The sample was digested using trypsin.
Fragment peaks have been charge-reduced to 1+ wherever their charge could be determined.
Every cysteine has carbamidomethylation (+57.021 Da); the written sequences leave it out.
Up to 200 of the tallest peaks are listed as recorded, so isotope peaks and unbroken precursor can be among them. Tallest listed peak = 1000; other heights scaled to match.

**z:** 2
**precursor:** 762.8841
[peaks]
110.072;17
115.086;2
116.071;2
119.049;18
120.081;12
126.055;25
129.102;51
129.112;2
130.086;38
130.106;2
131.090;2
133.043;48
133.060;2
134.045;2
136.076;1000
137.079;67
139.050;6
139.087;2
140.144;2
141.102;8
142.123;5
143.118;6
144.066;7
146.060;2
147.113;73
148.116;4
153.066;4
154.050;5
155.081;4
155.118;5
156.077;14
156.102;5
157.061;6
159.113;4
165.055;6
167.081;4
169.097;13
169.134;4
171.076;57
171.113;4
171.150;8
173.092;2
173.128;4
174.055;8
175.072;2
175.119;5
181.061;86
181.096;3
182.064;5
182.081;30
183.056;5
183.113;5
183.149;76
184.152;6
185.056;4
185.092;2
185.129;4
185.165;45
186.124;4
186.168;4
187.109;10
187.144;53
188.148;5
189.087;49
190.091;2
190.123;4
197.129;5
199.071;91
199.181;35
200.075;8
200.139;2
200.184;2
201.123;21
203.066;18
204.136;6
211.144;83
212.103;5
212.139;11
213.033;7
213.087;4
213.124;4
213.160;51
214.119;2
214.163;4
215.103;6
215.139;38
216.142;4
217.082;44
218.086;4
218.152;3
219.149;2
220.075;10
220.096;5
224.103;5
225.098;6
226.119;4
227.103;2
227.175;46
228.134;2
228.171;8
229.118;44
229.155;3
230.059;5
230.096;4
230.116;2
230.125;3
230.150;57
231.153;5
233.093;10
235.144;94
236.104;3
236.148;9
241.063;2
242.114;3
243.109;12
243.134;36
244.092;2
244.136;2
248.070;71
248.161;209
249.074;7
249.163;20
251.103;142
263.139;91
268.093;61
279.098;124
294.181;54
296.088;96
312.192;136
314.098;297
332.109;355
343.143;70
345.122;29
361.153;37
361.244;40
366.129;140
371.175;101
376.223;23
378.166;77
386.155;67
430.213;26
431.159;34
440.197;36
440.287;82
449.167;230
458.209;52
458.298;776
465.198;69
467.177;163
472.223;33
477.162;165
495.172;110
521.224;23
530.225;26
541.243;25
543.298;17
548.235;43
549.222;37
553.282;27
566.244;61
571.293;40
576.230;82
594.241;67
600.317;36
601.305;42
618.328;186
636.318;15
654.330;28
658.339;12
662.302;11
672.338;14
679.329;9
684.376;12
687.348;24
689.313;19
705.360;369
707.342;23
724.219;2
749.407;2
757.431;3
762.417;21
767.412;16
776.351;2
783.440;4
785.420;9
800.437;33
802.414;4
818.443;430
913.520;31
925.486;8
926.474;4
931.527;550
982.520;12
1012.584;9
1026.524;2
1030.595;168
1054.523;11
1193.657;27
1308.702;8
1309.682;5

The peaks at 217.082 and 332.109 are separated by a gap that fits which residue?
The difference is 115.027, which corresponds to aspartate (D), residue mass 115.027.

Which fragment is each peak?
129.102  y1-H2O
130.086  y1-NH3
130.106  y1-H2O+i
131.090  y1-NH3+i
133.043  immonium C(cam)
134.045  immonium C(cam)+i
136.076  immonium Y
137.079  immonium Y+i
147.113  y1
148.116  y1+i
173.128  internal LS-CO
175.072  internal SD-CO
183.113  internal LS-H2O
183.149  internal PL-CO
184.152  internal PL-CO+i
185.056  internal SD-H2O
185.165  internal VI-CO
186.168  internal VI-CO+i
187.144  internal LT-CO
188.148  internal LT-CO+i
189.087  a2
190.091  a2+i
197.129  internal LT-H2O
199.071  b2-H2O
199.181  internal IL-CO
200.075  b2-H2O+i
200.184  internal IL-CO+i
201.123  internal LS
203.066  internal SD
211.144  internal PL
213.160  internal VI
214.163  internal VI+i
215.139  internal LT
216.142  internal LT+i
217.082  b2
218.086  b2+i
220.075  internal SC-CO
227.175  internal IL
230.059  internal SC-H2O
230.150  y2-H2O
231.153  y2-H2O+i
235.144  internal YV-CO
236.148  internal YV-CO+i
248.070  internal SC
248.161  y2
249.074  internal SC+i
249.163  y2+i
251.103  internal DY-CO
263.139  internal YV
279.098  internal DY
294.181  internal PLT-H2O
312.192  internal PLT
314.098  b3-H2O
332.109  b3
343.143  internal LSC-H2O
345.122  internal SCP
361.153  internal LSC
361.244  y3
366.129  internal SDY
371.175  internal CPL
376.223  internal YVI
378.166  internal DYV
440.287  y4-H2O
458.209  internal LSCP
458.298  y4
465.198  internal SDYV
467.177  a4
472.223  internal CPLT
477.162  b4-H2O
495.172  b4
566.244  a5
576.230  b5-H2O
594.241  b5
600.317  y5-H2O
601.305  y5-NH3
618.328  y5
687.348  y6-H2O
689.313  b6-H2O
705.360  y6
800.437  y7-H2O
818.443  y7
913.520  y8-H2O
931.527  y8
1012.584  y9-H2O
1030.595  y9
1193.657  y10

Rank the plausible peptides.
ESDYVILSCPLTK
Est. probability: 99%

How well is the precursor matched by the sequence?
Calculated m/z: 762.8843; error: -0.3 ppm.

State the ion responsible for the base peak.
The signal at m/z 136.076 is annotated immonium Y: the immonium ion of tyrosine.

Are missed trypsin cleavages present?
Zero missed sites.